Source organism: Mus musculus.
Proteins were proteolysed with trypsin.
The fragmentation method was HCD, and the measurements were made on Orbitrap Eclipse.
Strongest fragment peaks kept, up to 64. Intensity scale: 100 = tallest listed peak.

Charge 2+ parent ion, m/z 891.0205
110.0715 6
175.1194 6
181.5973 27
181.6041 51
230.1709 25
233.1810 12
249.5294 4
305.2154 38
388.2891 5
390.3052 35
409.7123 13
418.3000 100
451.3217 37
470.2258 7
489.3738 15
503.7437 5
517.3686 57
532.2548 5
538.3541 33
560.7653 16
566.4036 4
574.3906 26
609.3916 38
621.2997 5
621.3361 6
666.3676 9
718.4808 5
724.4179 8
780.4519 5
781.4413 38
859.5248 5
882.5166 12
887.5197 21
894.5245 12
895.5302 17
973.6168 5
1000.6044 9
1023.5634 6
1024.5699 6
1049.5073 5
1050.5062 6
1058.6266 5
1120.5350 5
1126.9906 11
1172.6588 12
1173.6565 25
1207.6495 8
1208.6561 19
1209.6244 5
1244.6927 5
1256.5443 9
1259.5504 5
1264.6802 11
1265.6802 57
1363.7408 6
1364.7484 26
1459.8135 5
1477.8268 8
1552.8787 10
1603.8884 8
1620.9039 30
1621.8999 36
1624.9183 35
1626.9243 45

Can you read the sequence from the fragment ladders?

Neutral precursor mass: 1780.026 Da, from m/z 891.0205 at charge 2+.

y ladder, read from the C-terminal end, beginning with water plus a proton (19.018):
y1 451.3217: +432.3039 = K(+304.21)
y2 538.3541: +87.0324 = S
y3 609.3916: +71.0375 = A
y4 724.4179: +115.0263 = D
y5 781.4413: +57.0234 = G
y6 894.5245: +113.0832 = L/I
y7 1023.5634: +129.0389 = E
y9 1207.6495: +184.0861 = maybe P + S; order not shown
y10 1264.6802: +57.0307 = G
y11 1363.7408: +99.0606 = V
End of the y ladder to MH+: 417.29 = L/I with the terminal +304.21

b ladder, starting at 1.007 for a proton, read from the N-terminus:
b1 418.3000: +417.2927 = L/I with the terminal +304.21
b2 517.3686: +99.0686 = V
b3 574.3906: +57.0220 = G
b? 887.5197: +313.1291 = a gap, left open
b? 1000.6044: +113.0847 = L/I
b? 1172.6588: +172.0544 = maybe D + G; order not shown
Step from the final b ion to the whole peptide (MH+ - H2O): 590.36 = a gap, left open

So far the sequence reads (tmtpro)-LVG<gap 184.0861>ELGDASK(tmtpro), with masses in place of the unread parts. L = Leu or Ile.

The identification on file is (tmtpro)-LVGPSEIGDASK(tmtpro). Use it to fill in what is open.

184.0861 Da is PS, whose residues add up to 184.085.
The whole peptide comes to 1780.023 Da, against 1780.026 measured.

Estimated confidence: confident
Fragment annotation: 451.3217 (y1), 538.3541 (y2), 609.3916 (y3), 724.4179 (y4), 781.4413 (y5), 894.5245 (y6), 1023.5634 (y7), 1207.6495 (y9), 1264.6802 (y10), 1363.7408 (y11), 418.3000 (b1), 517.3686 (b2), 574.3906 (b3), 887.5197 (b6), 1000.6044 (b7), 1172.6588 (b9), 390.3052 (a1), 489.3738 (a2), 859.5248 (a6), 882.5166 (prec-NH3^2), 305.2154 (intact tag), 1024.5699 (y7 isotope)